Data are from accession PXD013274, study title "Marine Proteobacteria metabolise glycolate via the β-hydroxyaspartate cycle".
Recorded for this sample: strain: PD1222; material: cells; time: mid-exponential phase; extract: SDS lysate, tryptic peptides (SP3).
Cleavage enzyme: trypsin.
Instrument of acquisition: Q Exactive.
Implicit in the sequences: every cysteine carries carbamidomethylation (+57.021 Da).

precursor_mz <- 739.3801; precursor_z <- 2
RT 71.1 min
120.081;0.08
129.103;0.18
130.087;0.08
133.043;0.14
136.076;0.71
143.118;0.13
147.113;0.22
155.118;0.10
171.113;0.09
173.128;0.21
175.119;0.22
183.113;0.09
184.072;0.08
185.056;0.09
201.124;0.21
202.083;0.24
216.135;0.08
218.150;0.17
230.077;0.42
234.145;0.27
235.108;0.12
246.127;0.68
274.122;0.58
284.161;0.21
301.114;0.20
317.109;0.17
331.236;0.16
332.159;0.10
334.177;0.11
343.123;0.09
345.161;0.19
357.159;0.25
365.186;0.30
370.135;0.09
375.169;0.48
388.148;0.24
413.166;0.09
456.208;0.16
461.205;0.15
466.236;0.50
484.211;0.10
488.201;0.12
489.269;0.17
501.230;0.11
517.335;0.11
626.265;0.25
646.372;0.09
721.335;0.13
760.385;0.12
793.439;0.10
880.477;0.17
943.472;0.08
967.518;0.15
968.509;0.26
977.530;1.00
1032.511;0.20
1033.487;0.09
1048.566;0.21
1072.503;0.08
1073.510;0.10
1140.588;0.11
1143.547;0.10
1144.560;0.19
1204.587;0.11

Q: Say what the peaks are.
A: 147.113 [y1 +K], 218.150 [y2 +A], 331.236 [y3 +L], 517.335 [y5 +SV], 646.372 [y6 +E], 793.439 [y7 +F], 880.477 [y8 +S], 977.530 [y9 +P], 489.269 [y9^2+], 1048.566 [y10 +A], 201.124 [b2 +LS], 501.230 [b5 +DNA], 129.103 [y1-H2O], 130.087 [y1-NH3], 183.113 [b2-H2O], 413.166 [b4-NH3], 173.128 [a2], 301.114 [int(DNA)], 317.109 [int(SDN)], 332.159 [int(PSF)], 388.148 [int(SDNA)], 461.205 [int(PSFE)], 120.081 [imm F]

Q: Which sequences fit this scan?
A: LSDNAPSFESVLAK
ID confidence: 99%

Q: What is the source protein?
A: Periplasmic binding protein (Pden_1362, A1B1R9), residues 88 to 101.